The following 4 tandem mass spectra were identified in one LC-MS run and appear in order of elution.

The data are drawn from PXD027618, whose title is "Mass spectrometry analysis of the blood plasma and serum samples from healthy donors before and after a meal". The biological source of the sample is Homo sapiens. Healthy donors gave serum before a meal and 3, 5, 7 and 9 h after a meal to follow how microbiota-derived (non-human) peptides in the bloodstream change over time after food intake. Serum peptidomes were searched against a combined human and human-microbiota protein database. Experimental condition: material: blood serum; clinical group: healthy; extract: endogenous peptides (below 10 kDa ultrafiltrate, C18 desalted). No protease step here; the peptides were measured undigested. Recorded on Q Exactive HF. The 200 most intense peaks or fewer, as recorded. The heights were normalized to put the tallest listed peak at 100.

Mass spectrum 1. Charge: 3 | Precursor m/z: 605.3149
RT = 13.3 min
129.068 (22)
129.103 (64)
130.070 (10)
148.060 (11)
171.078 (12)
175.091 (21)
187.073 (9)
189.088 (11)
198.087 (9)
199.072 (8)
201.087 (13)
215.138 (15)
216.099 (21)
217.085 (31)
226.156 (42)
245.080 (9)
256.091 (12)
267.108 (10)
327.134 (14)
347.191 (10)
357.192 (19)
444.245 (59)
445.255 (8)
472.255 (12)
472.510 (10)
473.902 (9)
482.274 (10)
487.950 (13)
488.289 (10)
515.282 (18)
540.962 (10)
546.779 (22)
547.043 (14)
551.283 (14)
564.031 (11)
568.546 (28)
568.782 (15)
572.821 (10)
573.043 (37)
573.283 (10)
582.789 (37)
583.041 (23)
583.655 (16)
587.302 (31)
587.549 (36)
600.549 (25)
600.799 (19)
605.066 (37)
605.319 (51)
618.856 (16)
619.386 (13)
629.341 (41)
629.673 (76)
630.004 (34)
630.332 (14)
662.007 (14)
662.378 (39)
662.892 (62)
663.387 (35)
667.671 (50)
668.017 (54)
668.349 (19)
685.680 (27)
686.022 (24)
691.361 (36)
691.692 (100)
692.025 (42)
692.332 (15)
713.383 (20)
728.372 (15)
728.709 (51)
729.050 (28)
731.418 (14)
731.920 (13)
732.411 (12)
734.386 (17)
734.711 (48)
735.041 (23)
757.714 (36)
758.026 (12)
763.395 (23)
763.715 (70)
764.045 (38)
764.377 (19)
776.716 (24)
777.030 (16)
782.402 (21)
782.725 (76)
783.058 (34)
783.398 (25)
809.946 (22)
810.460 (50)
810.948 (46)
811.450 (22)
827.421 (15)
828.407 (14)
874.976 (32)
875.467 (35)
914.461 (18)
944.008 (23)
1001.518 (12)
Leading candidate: KVSKQEEASGGPTAPKAE - 0.90
Elemental formula: C76H128N22O29
Residues the ladder does not order: K1-A8, P12-T13, K16-A17
Explained peaks: 148.060 y1, 201.087 y2-H2O, 347.191 y3, 357.192 y7²⁺, 444.245 y4, 515.282 y5, 551.283 b11²⁺, 713.383 y7, 734.386 b15²⁺, 827.421 y9, 914.461 y10

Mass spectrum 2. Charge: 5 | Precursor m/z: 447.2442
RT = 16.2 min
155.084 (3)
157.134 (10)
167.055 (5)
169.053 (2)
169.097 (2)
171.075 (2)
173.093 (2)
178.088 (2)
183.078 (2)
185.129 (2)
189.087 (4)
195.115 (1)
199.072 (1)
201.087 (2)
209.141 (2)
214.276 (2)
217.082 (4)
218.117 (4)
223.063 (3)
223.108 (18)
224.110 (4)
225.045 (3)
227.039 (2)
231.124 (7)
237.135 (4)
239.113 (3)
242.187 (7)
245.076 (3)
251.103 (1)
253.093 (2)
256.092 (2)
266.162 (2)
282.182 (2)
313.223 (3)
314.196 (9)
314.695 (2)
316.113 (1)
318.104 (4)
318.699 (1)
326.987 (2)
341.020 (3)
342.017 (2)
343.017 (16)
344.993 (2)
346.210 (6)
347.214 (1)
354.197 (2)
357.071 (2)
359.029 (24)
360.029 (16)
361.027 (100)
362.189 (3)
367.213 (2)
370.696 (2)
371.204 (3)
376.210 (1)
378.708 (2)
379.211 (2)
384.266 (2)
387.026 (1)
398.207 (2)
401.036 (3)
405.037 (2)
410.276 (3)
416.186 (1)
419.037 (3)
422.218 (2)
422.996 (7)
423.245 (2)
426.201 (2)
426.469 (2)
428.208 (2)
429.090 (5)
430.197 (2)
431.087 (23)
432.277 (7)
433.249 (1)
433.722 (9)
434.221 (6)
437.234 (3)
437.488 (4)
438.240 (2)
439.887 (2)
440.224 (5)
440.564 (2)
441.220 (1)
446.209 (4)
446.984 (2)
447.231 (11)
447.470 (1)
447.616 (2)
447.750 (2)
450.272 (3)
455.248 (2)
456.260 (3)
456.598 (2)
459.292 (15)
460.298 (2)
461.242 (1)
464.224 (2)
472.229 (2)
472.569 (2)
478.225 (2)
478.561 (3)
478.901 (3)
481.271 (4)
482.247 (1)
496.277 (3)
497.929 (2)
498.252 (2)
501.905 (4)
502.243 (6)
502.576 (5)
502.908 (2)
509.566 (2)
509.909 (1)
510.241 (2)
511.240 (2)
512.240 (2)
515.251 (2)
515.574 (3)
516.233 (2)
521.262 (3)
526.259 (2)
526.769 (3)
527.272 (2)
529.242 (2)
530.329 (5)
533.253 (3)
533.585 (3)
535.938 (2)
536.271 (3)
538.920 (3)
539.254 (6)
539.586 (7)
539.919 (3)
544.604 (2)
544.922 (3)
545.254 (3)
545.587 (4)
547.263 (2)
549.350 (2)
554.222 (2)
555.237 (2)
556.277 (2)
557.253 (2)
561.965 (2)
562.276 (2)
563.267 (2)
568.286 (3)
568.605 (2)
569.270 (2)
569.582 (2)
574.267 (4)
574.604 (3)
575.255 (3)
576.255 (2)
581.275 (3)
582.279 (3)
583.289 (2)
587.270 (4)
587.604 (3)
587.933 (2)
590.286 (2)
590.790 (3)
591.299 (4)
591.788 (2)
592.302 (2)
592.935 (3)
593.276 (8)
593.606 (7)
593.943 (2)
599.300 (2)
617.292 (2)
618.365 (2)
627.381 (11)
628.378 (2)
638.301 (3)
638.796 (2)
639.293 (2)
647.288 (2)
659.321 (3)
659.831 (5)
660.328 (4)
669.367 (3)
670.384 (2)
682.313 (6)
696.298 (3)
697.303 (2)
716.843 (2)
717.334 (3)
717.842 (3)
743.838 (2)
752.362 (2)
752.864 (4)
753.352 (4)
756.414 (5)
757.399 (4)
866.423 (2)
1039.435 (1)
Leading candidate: ALKHVSDDMKTHKNPALKAQ - 0.90
Elemental formula: C96H162N30O29S
Residues the ladder does not order: A1-L2, H4-V5, K10-K13, A19-Q20
Explained peaks: 157.134 a2, 185.129 b2, 201.087 y2-NH3, 218.117 y2, 313.223 b3, 314.196 y6²⁺, 314.695 y6²⁺ iso1, 318.699 b6²⁺, 346.210 y3, 347.214 y3 iso1, 376.210 b7²⁺, 432.277 b4-H2O, 433.249 b4-NH3, 433.722 b8²⁺, 434.221 b8²⁺ iso1, 456.260 y12³⁺, 456.598 y12³⁺ iso1, 459.292 y4, 460.298 y4 iso1, 497.929 b13³⁺, 530.329 y5, 535.938 b14³⁺, 536.271 b14³⁺ iso1, 549.350 b5, 561.965 y15³⁺, 568.286 b15³⁺, 618.365 y11²⁺, 627.381 y6, 628.378 y6 iso1, 866.423 b8

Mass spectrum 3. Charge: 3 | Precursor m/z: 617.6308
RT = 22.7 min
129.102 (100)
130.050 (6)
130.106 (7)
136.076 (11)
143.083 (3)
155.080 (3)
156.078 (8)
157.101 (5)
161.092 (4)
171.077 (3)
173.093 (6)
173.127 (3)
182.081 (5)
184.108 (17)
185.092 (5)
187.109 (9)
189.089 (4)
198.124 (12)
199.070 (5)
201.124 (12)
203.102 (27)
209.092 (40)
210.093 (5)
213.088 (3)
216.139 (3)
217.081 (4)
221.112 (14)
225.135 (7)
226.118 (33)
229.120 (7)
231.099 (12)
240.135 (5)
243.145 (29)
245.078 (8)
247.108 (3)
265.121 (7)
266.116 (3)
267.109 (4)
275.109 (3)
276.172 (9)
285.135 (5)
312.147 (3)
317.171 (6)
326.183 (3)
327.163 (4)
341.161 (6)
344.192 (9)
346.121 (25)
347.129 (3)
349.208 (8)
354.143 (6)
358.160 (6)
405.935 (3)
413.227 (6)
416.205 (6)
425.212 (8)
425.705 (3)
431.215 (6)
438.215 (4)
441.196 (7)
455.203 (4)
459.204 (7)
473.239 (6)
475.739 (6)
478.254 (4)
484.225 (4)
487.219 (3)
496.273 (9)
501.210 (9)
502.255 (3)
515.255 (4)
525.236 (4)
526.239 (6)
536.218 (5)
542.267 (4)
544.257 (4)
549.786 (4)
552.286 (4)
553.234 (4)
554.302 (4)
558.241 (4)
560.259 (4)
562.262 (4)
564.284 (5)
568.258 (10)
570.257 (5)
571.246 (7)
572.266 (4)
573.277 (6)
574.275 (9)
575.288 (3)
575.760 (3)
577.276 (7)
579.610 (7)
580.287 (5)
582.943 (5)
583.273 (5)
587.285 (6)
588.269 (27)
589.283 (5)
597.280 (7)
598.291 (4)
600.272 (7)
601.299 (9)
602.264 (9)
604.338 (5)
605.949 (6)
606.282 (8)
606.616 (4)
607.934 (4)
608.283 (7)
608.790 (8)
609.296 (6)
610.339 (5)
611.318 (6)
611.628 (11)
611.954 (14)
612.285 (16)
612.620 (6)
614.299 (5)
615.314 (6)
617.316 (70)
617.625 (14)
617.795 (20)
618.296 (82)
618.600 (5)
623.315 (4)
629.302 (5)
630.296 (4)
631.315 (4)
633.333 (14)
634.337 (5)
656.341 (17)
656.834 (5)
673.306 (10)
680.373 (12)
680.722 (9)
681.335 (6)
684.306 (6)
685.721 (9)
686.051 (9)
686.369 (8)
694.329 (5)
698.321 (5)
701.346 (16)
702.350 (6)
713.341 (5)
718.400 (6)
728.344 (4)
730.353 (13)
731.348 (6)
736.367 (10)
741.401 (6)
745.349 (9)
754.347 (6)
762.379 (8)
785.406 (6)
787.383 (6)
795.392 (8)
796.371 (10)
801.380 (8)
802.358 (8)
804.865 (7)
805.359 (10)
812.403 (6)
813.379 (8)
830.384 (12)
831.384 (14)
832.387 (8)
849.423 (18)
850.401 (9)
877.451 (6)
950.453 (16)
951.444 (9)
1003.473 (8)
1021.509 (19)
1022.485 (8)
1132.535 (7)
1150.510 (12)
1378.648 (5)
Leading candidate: NKTEDLEATSEHFKTT - 0.99
Elemental formula: C78H123N21O31
Residues the ladder does not order: N1-K2
Explained peaks: 203.102 y2-H2O, 221.112 y2, 225.135 b2-H2O, 226.118 b2-NH3, 243.145 b2, 317.171 y5²⁺, 326.183 b3-H2O, 327.163 b3-NH3, 344.192 b3, 349.208 y3, 354.143 int(SEH), 358.160 int(EDL), 413.227 int(HFK), 416.205 y7-H2O²⁺, 425.212 y7²⁺, 473.239 b4, 475.739 y8²⁺, 496.273 y4, 501.210 int(SEHF), 502.255 y9-H2O²⁺, 570.257 b5-H2O, 571.246 b5-NH3, 588.269 b5, 611.628 precursor-H2O³⁺, 611.954 precursor-NH3³⁺, 612.285 precursor-NH3³⁺ iso1, 612.620 precursor-NH3³⁺ iso2, 615.314 y5-H2O, 623.315 y11-H2O²⁺, 633.333 y5, 634.337 y5 iso1, 684.306 b6-NH3, 701.346 b6, 702.350 b6 iso1, 745.349 y6-NH3, 754.347 y13²⁺, 762.379 y6, 796.371 y14-NH3²⁺, 804.865 y14²⁺, 830.384 b7, 831.384 y7-H2O, 832.387 y7-H2O iso1, 849.423 y7, 950.453 y8, 1003.473 y9-H2O, 1021.509 y9, 1132.535 y10-H2O, 1378.648 y12

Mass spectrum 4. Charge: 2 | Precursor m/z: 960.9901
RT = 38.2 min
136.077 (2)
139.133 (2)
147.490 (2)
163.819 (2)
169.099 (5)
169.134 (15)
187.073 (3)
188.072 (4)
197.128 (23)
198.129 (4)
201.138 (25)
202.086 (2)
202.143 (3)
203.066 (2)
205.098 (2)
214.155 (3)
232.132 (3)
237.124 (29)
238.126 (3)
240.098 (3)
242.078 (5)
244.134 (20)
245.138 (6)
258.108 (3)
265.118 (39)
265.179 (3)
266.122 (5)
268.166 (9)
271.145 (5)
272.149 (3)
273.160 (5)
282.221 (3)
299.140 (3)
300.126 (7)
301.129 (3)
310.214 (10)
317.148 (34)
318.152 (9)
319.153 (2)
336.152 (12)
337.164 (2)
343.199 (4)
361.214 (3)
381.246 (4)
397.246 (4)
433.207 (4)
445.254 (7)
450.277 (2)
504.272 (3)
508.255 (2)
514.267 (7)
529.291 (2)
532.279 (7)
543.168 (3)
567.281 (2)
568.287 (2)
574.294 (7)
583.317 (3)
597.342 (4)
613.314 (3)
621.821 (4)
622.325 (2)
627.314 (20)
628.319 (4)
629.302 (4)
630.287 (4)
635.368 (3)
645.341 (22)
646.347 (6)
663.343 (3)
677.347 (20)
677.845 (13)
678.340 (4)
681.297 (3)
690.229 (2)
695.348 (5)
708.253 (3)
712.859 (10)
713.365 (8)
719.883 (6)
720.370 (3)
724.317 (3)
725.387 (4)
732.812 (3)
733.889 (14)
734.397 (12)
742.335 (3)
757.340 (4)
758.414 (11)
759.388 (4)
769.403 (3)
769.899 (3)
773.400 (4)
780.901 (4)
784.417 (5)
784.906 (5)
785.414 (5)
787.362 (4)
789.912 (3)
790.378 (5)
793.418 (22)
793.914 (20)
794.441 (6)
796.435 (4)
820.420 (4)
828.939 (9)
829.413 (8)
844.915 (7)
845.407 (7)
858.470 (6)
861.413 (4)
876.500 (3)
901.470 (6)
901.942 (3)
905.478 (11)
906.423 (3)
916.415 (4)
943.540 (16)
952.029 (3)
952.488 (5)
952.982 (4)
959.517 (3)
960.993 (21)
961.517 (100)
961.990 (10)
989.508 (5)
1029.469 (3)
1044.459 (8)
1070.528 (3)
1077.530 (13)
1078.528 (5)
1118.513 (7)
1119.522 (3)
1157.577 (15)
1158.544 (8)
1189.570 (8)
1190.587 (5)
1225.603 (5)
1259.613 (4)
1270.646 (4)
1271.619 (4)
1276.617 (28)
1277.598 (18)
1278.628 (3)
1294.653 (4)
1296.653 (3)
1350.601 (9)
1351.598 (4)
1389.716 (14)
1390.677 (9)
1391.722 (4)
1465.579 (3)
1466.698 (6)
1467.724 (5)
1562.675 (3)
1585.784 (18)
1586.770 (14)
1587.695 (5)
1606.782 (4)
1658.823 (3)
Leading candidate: TYAPVISAEKAYHEQLT - 0.99
Elemental formula: C87H133N21O28
Residues the ladder does not order: T1-Y2, A8-E9, H13-E14
Explained peaks: 136.077 imm Y, 237.124 a2, 238.126 a2 iso1, 265.118 b2, 266.122 b2 iso1, 268.166 int(APV), 310.214 int(PVI), 336.152 b3, 343.199 y3-H2O, 361.214 y3, 397.246 int(PVIS), 433.207 b4, 508.255 int(HEQL), 514.267 b5-H2O, 532.279 b5, 627.314 y5, 628.319 y5 iso1, 630.287 y11-NH3²⁺, 695.348 y12²⁺, 780.901 b14²⁺, 784.417 y14-H2O²⁺, 784.906 y14-NH3²⁺, 785.414 y14-NH3²⁺ iso1, 790.378 y6, 793.418 y14²⁺, 793.914 y14²⁺ iso1, 820.420 y15-NH3²⁺, 828.939 y15²⁺, 844.915 b15²⁺, 861.413 y7, 901.470 b16²⁺, 901.942 y16-NH3²⁺, 952.488 precursor-NH3²⁺, 952.982 precursor-NH3²⁺ iso1, 960.993 precursor²⁺, 989.508 y8, 1189.570 y10, 1259.613 y11-NH3, 1276.617 y11, 1294.653 b12, 1389.716 y12